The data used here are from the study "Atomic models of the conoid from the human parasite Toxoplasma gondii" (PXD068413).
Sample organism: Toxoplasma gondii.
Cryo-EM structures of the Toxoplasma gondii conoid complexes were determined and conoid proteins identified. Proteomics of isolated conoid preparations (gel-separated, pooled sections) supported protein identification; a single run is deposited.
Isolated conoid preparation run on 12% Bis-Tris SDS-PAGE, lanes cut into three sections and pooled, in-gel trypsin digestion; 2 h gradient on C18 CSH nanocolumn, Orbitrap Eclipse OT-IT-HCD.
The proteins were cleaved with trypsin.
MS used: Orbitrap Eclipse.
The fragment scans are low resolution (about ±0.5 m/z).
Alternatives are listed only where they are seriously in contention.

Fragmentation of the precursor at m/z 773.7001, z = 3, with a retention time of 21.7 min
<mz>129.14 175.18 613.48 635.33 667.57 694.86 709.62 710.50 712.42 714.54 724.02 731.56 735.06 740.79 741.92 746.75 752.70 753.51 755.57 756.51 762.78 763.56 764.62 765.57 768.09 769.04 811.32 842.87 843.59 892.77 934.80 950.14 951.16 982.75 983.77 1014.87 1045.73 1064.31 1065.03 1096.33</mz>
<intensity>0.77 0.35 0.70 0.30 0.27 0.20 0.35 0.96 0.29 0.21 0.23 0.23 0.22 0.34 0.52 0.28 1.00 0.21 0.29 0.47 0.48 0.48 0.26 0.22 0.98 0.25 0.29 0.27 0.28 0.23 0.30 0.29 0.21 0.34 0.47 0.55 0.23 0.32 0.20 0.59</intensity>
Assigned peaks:
ion	m/z
y1	175.18
y5	613.48
b5	635.33
y6	712.42
y12++	714.54
y13++	762.78
parent-H2O+++	768.09
y14++	842.87
y15++	892.77
y16++	950.14
y17++	1014.87
y18++	1096.33
Candidate sequences: {"KYEDVC(cam)PTSHNM(ox)EVPNVKR": "near certain"}
Mods: carbamidomethylation on C6 and oxidation on M12; Theoretical neutral mass: 2318.0784 Da; Intensity explained: 34%; Cleavages seen: 10 of 18